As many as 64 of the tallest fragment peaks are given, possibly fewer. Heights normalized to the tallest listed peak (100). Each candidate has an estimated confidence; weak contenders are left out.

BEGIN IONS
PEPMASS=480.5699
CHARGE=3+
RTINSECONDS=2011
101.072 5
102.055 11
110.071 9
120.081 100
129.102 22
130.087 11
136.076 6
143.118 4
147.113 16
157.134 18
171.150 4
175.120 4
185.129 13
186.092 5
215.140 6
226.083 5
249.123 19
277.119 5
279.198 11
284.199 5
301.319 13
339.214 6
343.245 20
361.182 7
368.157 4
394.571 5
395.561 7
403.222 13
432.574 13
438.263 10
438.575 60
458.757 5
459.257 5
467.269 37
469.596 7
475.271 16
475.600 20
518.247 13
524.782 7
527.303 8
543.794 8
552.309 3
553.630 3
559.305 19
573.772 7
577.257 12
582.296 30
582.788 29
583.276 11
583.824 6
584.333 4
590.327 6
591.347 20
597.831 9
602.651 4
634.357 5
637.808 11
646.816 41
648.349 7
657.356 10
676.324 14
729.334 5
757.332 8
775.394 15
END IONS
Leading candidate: FEDDMRTLREK
Match confidence: firm
Next best: none
PTMs: none; Molecular formula: C60H98N18O21S; Precursor error: +0.3 ppm; Bond coverage: 5 of 10; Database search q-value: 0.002; Precursor neutral mass: 1438.688 Da; Residues whose order the peaks leave open: M5-E10
Assigned peaks: [(102.055, "Imm-E"), (120.081, "Imm-F"), (129.102, "y1-H2O"), (130.087, "y1-NH3"), (147.113, "y1"), (249.123, "a2"), (277.119, "b2"), (458.757, "y7-NH3^2"), (459.257, "y7-NH3^2 isotope"), (467.269, "y7^2"), (524.782, "y8^2"), (573.772, "b9-H2O^2"), (582.296, "y9^2"), (637.808, "y10-H2O^2"), (646.816, "y10^2")]

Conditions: The material is from Mus musculus. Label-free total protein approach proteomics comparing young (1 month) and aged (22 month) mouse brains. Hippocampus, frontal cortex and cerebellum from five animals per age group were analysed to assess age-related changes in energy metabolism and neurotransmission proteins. Sample details: strain: C57BL/10J; extract: SDS lysate, MED FASP LysC and trypsin digest. Enzymatic digestion was performed using trypsin. Acquisition details: instrument Q Exactive HF, fragmentation HCD.